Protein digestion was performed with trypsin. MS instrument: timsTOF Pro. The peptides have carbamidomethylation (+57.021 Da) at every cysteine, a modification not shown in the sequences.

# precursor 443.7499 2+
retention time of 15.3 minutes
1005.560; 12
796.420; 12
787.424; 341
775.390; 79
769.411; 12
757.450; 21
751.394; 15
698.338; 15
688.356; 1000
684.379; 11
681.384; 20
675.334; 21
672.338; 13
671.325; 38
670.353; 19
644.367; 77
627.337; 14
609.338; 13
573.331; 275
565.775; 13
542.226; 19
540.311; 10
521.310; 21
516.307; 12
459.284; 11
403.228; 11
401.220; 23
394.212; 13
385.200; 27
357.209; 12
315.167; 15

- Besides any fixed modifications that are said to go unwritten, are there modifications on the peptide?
  No.

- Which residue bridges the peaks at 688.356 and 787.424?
  The spacing of 99.068 matches valine (V), whose residue mass is 99.068.

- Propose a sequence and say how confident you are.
  VVDGLVER
P(correct): 99%
Alternatives: none close

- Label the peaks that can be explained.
  y6: 688.356
y7: 787.424
y5: 573.331
y6-NH3: 671.325
y6-H2O: 670.353
y7 2+: 394.212
y7-H2O: 769.411
y4: 516.307
y3: 403.228

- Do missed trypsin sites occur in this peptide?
  No missed sites.

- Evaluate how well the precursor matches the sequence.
  Calculated m/z 443.7533 implies an error of -7.6 ppm.

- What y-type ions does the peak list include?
  y3, y4, y5, y6 and y7.